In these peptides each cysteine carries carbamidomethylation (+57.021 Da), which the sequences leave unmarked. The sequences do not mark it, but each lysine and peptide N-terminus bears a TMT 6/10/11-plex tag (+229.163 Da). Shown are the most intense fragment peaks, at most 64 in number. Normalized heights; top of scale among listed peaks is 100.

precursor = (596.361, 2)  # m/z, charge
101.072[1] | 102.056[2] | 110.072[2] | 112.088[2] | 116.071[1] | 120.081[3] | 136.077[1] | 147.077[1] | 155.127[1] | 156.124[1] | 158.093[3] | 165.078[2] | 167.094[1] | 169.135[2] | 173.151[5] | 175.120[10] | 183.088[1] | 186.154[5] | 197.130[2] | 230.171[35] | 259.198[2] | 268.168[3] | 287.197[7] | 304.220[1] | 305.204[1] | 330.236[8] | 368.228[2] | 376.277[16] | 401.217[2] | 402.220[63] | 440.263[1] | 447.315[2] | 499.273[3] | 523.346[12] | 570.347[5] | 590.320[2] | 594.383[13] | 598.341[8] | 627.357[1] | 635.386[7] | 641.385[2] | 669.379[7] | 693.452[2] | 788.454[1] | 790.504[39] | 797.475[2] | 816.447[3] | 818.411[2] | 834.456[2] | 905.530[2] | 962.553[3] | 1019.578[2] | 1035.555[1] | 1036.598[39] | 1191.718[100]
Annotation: [(376.277, "y1"), (523.346, "y2"), (594.383, "y3"), (693.452, "y4"), (790.504, "y5"), (905.530, "y6"), (402.220, "b2"), (499.273, "b3"), (598.341, "b4"), (669.379, "b5"), (816.447, "b6"), (259.198, "a1"), (570.347, "a4"), (641.385, "a5"), (788.454, "a6"), (1191.718, "precursor"), (268.168, "internal-PVA"), (120.081, "F immonium"), (230.171, "cleaved tag")]
Candidate: GDPVAFK
Assignment confidence: 99%
Other candidates: n/a
PTMs: only the fixed ones | Theoretical neutral mass: 1190.7065 Da | Matched intensity: 71% | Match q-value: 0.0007 | Source protein: Acetyl-CoA acetyltransferase (phaA, P14611) | Residues: 209-215 | Protein's organism: Cupriavidus necator | Precursor neutral mass: 1190.707 Da

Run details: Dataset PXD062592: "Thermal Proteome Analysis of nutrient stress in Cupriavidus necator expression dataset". Taxonomy: Cupriavidus necator H16. Sample conditions: strain: H16; material: cells. Digestion protease: trypsin. Mass spectrometer: Q Exactive. Peaks come from MaxQuant's processed lists, in which most multiply charged fragments are given as 1+.